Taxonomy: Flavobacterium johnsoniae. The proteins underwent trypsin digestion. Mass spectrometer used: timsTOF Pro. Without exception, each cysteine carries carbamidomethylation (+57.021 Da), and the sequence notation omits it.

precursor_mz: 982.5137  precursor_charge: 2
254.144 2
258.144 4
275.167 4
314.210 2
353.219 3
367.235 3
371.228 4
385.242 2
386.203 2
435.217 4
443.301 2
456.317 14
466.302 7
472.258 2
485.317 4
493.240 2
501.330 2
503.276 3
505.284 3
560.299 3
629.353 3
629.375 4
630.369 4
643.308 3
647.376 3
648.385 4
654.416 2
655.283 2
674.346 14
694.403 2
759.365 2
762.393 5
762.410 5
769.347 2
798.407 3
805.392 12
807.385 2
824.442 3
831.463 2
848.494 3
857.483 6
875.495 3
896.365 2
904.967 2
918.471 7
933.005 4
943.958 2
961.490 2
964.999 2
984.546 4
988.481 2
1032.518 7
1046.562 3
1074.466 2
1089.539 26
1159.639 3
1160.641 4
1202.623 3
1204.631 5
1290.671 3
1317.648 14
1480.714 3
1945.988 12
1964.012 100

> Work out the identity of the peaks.
y2 +QK at 275.167, y4 +DI at 503.276, y5 +G at 560.299, y6 +N at 674.346, y7 +M at 805.392, y8 +I at 918.471, y9 +N at 1032.518, y10 +G at 1089.539, y11 +L at 1202.623, y12 +D at 1317.648, y13 +Y at 1480.714, b4 at 371.228, b6 +LY at 647.376, b7 +D at 762.410, b8 +L at 875.495, b10 +GN at 1046.562, b11 +I at 1159.639, b12 +M at 1290.671, y2-NH3 at 258.144, b4-H2O at 353.219, b5-H2O at 466.302, b6-H2O at 629.375, b8-H2O at 857.483, prec at 1964.012, int(GLTL) at 385.242, b11 M+1 at 1160.641

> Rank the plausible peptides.
VGLTLYDLGNIMNGDIQK
Certainty: 0.99

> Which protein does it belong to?
Peptide chain release factor 1 (prfA, A5FHI8), residues 320 to 337.

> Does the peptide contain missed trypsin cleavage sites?
No site was missed.

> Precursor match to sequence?
Error in ppm: +2.2 (calculated m/z 982.5115).

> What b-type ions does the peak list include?
b4, b6, b7, b8, b10, b11 and b12.